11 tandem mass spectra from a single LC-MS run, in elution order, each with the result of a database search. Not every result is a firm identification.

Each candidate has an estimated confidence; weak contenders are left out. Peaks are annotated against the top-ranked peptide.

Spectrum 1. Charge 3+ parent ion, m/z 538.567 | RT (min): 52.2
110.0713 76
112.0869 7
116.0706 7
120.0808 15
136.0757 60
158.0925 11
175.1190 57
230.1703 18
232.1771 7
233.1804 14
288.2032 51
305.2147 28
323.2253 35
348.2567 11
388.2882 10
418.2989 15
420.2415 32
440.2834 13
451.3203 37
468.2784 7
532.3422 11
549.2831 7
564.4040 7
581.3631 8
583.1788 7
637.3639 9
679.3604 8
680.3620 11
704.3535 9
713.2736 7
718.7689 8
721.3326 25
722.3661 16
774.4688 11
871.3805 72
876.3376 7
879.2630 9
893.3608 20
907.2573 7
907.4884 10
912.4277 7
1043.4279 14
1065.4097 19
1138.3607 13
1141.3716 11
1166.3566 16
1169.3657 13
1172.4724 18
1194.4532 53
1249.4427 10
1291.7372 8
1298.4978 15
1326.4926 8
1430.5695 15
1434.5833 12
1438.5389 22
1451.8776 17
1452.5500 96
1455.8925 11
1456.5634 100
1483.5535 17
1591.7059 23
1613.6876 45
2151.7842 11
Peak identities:
mz,ion
175.1190,y1 +R
288.2032,y2 +L
871.3805,y6
1065.4097,y8 +GD[Cation:Na]
1194.4532,y9 +E
420.2415,b1 +[TMTpro]-D
549.2831,b2 +E
1326.4926,b8
158.0925,y1-NH3
1298.4978,a8
1613.6876,prec
112.0869,Imm-R-NH3
136.0757,Imm-Y
305.2147,intact tag
Top candidate: [TMTpro]-DEGDYMC[Carbamidomethyl]ELR plus a sodium ion in place of a proton (+21.982 Da), site not determined
Estimated confidence: good
Taxon: Rattus norvegicus

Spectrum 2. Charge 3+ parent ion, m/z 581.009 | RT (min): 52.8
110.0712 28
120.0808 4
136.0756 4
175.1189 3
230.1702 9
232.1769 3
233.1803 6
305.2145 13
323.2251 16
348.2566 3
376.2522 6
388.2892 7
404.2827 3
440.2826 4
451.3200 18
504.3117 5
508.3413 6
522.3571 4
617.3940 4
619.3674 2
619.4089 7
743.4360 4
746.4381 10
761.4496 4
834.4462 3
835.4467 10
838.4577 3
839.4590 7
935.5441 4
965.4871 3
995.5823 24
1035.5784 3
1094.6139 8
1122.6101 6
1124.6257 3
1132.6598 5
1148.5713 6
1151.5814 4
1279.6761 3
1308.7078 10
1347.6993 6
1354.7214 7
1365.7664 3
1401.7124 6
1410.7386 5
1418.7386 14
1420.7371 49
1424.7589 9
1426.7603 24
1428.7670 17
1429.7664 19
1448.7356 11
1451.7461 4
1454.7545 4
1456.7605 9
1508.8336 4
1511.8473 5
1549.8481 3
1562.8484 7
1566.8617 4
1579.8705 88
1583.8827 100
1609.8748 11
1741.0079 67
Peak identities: -
Top candidate: unknown

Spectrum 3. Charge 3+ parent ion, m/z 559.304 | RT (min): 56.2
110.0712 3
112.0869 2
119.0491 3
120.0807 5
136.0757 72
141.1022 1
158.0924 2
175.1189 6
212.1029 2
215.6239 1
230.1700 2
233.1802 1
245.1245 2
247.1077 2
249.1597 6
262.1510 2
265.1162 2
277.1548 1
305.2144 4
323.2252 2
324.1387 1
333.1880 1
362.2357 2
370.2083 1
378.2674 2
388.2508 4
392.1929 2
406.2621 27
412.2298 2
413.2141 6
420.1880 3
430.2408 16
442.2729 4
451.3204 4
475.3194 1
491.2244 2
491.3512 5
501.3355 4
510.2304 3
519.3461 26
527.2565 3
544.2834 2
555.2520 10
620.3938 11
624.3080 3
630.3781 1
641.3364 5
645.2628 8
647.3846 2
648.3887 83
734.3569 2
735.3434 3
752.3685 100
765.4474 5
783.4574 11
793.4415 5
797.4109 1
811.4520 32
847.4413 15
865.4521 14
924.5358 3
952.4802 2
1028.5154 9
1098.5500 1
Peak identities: -
Top candidate: unidentified

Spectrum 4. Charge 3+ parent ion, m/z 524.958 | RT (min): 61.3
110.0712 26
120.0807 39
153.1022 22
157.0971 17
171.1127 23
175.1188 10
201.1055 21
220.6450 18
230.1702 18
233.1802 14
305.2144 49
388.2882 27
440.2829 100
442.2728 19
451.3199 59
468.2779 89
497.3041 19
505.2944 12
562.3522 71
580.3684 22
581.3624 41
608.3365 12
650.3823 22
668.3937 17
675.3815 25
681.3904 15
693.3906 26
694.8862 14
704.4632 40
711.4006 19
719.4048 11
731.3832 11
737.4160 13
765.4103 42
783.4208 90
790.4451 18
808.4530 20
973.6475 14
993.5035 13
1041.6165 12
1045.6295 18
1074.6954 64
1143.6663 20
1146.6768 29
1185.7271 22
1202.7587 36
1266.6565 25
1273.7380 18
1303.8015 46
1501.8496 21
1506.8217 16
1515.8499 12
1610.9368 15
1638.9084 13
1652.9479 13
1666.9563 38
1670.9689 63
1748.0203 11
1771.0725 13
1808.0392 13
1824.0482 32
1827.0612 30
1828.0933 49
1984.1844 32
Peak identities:
mz,ion
451.3199,y1 +K[TMTpro]
562.3522,y2 +E[Dehydrated]
693.3906,y3 +M
790.4451,y4 +P
468.2779,b1 +[TMTpro]-Y
581.3624,b2 +L
668.3937,b3 +S
783.4208,b4 +D
675.3815,y3-H2O
650.3823,b3-H2O
765.4103,b4-H2O
993.5035,b6-H2O
440.2829,a1
305.2144,intact tag
Top candidate: [TMTpro]-YLSDPME[Dehydrated]K[TMTpro]
Estimated confidence: tentative
Competing matches: [TMTpro]-YLSD[Dehydrated]PMEK[TMTpro] [speculative]

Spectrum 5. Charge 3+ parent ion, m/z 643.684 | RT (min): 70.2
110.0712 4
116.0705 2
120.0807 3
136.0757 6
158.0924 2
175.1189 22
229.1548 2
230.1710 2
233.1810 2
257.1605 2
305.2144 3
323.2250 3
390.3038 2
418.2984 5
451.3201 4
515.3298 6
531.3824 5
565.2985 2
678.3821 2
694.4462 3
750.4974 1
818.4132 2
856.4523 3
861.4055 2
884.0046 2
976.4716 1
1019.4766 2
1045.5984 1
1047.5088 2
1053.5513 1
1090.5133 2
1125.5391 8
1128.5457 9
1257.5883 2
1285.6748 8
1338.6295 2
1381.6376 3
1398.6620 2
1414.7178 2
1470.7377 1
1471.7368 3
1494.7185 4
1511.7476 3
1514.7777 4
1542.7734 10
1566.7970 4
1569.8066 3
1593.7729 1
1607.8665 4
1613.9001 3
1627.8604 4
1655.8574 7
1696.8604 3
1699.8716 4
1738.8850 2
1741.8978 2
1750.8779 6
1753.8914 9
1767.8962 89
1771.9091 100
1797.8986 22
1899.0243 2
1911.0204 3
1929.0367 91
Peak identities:
mz,ion
175.1189,y1 +R
515.3298,y5
1398.6620,y13
1511.7476,y14 +I
418.2984,b1 +[TMTpro]-I
531.3824,b2 +I
694.4462,b3 +Y
1285.6748,b9
1414.7178,b10 +E
1471.7368,b11 +G
1542.7734,b12 +A
1655.8574,b13 +L
158.0924,y1-NH3
257.1605,y2-NH3
861.4055,y8-NH3
1019.4766,y10-NH3
1090.5133,y11-NH3
1381.6376,y13-NH3
1494.7185,y14-NH3
390.3038,a1
1514.7777,a12
1627.8604,a13
1929.0367,prec
136.0757,Imm-Y
305.2144,intact tag
Top candidate: [TMTpro]-IIYQAASPDEGALVR and a sodium ion in place of a proton (+21.982 Da), position not fixed by the fragments
Estimated confidence: good
Taxon: Rattus norvegicus

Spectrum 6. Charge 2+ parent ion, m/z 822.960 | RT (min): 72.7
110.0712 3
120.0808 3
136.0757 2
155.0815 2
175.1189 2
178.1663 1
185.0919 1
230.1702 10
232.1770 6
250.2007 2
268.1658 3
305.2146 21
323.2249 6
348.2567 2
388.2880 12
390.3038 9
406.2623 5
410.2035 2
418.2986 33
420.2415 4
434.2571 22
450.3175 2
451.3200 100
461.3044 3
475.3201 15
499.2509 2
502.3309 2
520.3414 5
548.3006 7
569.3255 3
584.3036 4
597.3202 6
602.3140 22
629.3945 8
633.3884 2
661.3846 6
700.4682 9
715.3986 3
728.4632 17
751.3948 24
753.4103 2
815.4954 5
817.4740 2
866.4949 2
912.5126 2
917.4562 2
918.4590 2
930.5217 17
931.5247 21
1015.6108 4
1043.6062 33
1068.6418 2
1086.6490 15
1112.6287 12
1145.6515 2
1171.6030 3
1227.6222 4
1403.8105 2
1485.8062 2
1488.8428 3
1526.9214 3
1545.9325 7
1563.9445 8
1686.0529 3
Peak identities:
mz,ion
451.3200,y1 +K[TMTpro]
602.3140,y2 +C[Trioxidation]
715.3986,y3 +I
917.4562,y5 +SD
1227.6222,y9
418.2986,b1 +[TMTpro]-L
475.3201,b2 +G
629.3945,b4 +PG
728.4632,b5 +V
815.4954,b6 +S
930.5217,b7 +D
1043.6062,b8 +I
584.3036,y2-H2O
912.5126,b7-H2O
390.3038,a1
700.4682,a5
1015.6108,a8
155.0815,internal GP
305.2146,intact tag
918.4590,y5 M+1
Top candidate: [TMTpro]-LGPGVSDIC[Trioxidation]K[TMTpro]
Estimated confidence: good
Taxon: Rattus norvegicus; Stretches of unproven order: P3-G4

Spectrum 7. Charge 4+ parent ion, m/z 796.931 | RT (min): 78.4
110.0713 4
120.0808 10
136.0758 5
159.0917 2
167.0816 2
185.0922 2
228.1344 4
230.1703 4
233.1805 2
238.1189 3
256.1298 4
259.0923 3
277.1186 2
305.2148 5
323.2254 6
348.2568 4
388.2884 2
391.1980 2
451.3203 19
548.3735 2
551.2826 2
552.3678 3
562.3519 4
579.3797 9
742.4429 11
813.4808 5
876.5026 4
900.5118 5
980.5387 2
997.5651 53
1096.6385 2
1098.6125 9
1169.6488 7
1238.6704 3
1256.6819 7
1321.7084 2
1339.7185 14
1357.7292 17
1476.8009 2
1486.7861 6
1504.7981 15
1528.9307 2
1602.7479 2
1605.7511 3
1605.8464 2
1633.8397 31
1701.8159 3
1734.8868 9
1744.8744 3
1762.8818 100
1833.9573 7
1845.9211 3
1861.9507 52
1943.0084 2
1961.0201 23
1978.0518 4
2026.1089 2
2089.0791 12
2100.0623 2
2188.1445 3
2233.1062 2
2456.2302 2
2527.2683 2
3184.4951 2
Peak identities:
mz,ion
451.3203,y1 +K[TMTpro]
579.3797,y2 +Q
742.4429,y3 +Y
813.4808,y4 +A
900.5118,y5 +S
997.5651,y6 +P
1096.6385,y7 +V
551.2826,b2 +[TMTpro]-MD
1098.6125,b4 +K[TMTpro]N[Deamidated]
1169.6488,b5 +A
1256.6819,b6 +S
1357.7292,b7 +T
1504.7981,b8 +F
1633.8397,b9 +E
1762.8818,b10 +E
1861.9507,b11 +V
1961.0201,b12 +V
2089.0791,b13 +Q
2188.1445,b14 +V
562.3519,y2-NH3
980.5387,y6-NH3
1238.6704,b6-H2O
1339.7185,b7-H2O
1486.7861,b8-H2O
1744.8744,b10-H2O
1943.0084,b12-H2O
1476.8009,a8
1605.8464,a9
1734.8868,a10
1833.9573,a11
167.0816,internal PS-H2O
185.0922,internal PS
228.1344,internal VQ
238.1189,internal PSA-H2O
256.1298,internal PSA
259.0923,internal EE
277.1186,internal FE
120.0808,Imm-F
136.0758,Imm-Y
305.2148,intact tag
Top candidate: [TMTpro]-MDK[TMTpro]N[Deamidated]ASTFEEVVQVPSAYQK[TMTpro]
Estimated confidence: firm
Stretches of unproven order: M1-D2, K3-N4

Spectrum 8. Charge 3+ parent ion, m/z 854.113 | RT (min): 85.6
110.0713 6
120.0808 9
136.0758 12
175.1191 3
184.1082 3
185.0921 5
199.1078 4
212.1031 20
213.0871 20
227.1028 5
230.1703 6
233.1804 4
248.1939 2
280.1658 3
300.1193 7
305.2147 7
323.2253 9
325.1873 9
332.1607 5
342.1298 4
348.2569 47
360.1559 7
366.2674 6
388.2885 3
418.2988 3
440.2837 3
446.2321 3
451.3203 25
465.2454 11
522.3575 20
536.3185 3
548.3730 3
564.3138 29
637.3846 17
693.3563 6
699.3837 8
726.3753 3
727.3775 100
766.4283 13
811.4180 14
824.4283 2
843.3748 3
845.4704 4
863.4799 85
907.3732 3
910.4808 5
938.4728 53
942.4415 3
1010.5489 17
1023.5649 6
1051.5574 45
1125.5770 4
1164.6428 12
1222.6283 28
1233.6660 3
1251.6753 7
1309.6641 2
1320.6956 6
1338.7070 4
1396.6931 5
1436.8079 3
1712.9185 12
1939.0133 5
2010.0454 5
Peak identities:
mz,ion
451.3203,y1 +K[TMTpro]
522.3575,y2 +A
637.3846,y3 +D
766.4283,y4 +E
863.4799,y5 +P
1010.5489,y6 +F
1125.5770,y7 +D
1222.6283,y8 +P
1309.6641,y9 +S
1396.6931,y10 +S
465.2454,b1 +[TMTpro]-C[Carbamidomethyl]
564.3138,b2 +V
727.3775,b3 +Y
824.4283,b4 +P
938.4728,b5 +N
1051.5574,b6 +L
1164.6428,b7 +L
1251.6753,b8 +S
1338.7070,b9 +S
845.4704,y5-H2O
1233.6660,b8-H2O
1320.6956,b9-H2O
536.3185,a2
699.3837,a3
910.4808,a5
1023.5649,a6
184.1082,internal PN-CO
185.0921,internal SP
199.1078,internal PE-CO
212.1031,internal PN
213.0871,internal PD
227.1028,internal PE
300.1193,internal SPD
325.1873,internal PNL
342.1298,internal PED
360.1559,internal PDF
120.0808,Imm-F
136.0758,Imm-Y
305.2147,intact tag
Top candidate: [TMTpro]-C[Carbamidomethyl]VYPNLLSSPDFPEDAK[TMTpro]
Estimated confidence: firm
Taxon: Rattus norvegicus; Stretches of unproven order: none

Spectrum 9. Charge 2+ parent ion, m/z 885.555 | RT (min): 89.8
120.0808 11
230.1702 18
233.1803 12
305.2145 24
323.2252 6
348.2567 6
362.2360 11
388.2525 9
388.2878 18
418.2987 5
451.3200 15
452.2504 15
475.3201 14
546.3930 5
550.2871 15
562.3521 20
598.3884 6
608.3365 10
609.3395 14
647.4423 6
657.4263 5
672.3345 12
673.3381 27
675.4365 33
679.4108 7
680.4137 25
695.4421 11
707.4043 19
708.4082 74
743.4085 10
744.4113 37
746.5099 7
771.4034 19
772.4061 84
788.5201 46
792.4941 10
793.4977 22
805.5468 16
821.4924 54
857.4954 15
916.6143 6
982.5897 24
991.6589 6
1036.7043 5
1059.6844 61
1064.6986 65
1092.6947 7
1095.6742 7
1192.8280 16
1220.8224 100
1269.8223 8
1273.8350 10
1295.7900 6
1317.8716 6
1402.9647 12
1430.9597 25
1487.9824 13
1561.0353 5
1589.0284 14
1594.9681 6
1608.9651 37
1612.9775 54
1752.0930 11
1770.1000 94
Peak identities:
mz,ion
550.2871,y5
982.5897,y6 +K[TMTpro]
1095.6742,y7 +L
1295.7900,y9 +SL
362.2360,b1 +[TMTpro]-G
475.3201,b2 +L
562.3521,b3 +S
675.4365,b4 +L
788.5201,b5 +L
1220.8224,b6 +K[TMTpro]
1317.8716,b7 +P
1430.9597,b8 +L
1487.9824,b9 +G
1589.0284,b10 +T
657.4263,b4-H2O
647.4423,a4
1192.8280,a6
1402.9647,a8
1561.0353,a10
1770.1000,prec
746.5099,internal SLLK[TMTpro]
305.2145,intact tag
Top candidate: [TMTpro]-GLSLLK[TMTpro]PLGTY
Estimated confidence: firm
Taxon: Rattus norvegicus; Stretches of unproven order: none

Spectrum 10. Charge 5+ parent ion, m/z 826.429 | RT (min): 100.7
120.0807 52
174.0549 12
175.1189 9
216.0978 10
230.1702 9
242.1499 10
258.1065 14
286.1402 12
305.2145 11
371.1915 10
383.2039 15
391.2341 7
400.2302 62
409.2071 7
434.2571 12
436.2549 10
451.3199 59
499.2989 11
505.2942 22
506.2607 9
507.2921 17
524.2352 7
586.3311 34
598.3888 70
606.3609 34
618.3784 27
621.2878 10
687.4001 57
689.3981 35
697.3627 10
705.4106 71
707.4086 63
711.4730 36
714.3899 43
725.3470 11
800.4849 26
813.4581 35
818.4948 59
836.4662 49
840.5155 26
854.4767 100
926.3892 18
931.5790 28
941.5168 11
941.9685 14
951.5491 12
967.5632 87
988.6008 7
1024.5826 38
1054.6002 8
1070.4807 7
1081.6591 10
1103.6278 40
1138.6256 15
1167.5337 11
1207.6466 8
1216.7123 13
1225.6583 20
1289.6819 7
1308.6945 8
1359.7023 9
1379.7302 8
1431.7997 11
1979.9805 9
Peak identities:
mz,ion
175.1189,y1 +R
400.2302,y4 +PAG
499.2989,y5 +V
586.3311,y6 +S
714.3899,y7 +Q
813.4581,y8 +V
941.5168,y9 +Q
1054.6002,y10 +L
1359.7023,y12 +SW[Dioxidation]
941.9685,y17²⁺
1979.9805,y18 +P
434.2571,b1 +[TMTpro]-E
505.2942,b2 +A
618.3784,b3 +L
705.4106,b4 +S
818.4948,b5 +I
931.5790,b6 +I
988.6008,b7 +G
1103.6278,b8 +D
1216.7123,b9 +I
1431.7997,b11 +NT
383.2039,y4-NH3
697.3627,y7-NH3
687.4001,b4-H2O
800.4849,b5-H2O
216.0978,internal NT
242.1499,internal LQ
286.1402,internal IGD
391.2341,internal PPPV
409.2071,internal PPVD
506.2607,internal PPPVD
524.2352,internal PPVDD
621.2878,internal PPPVDD
305.2145,intact tag
Top candidate: [TMTpro]-EALSIIGDINTTTVSTPMPPPVDDSW[Dioxidation]LQVQSVPAGR
Estimated confidence: good
Taxon: Rattus norvegicus; Stretches of unproven order: N10-T11, T12-M18, P20-D24, S25-W26, P33-G35

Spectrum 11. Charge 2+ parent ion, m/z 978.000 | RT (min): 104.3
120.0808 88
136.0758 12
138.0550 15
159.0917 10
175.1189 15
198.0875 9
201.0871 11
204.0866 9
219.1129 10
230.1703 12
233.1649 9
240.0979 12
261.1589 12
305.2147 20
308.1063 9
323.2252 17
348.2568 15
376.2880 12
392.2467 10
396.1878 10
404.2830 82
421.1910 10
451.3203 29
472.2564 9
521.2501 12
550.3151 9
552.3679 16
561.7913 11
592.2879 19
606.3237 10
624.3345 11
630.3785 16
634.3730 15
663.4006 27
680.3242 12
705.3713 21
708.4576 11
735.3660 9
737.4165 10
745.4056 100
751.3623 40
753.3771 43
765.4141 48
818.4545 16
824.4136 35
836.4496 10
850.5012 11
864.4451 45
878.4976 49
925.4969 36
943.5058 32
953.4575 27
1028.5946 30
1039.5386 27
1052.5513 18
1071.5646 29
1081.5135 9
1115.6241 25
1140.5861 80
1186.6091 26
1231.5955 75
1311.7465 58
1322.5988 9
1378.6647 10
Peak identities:
mz,ion
404.2830,b1 +[TMTpro]-V
630.3785,b3 +PE
745.4056,b4 +D
943.5058,b6 +PT
1071.5646,b7 +Q
1231.5955,b8 +C[Carbamidomethyl]
1378.6647,b9 +F
925.4969,b6-H2O
376.2880,a1
421.1910,internal C[Carbamidomethyl]FL
120.0808,Imm-F
305.2147,intact tag
Top candidate: [TMTpro]-VPEDPTQC[Carbamidomethyl]FLLFAN
Estimated confidence: firm
Taxon: Rattus norvegicus; Stretches of unproven order: P2-E3, P5-T6, L10-N14

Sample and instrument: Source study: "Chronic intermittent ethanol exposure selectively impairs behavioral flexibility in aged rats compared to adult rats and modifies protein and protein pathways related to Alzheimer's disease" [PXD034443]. The biological material was derived from Rattus norvegicus. Experimental condition: material: hippocampus; time: aged (70 weeks old at start); tmt mix: ethanol gavage and water gavage rats; fraction: 3. Protein cleavage by trypsin. The instrument in this experiment was Q Exactive HF.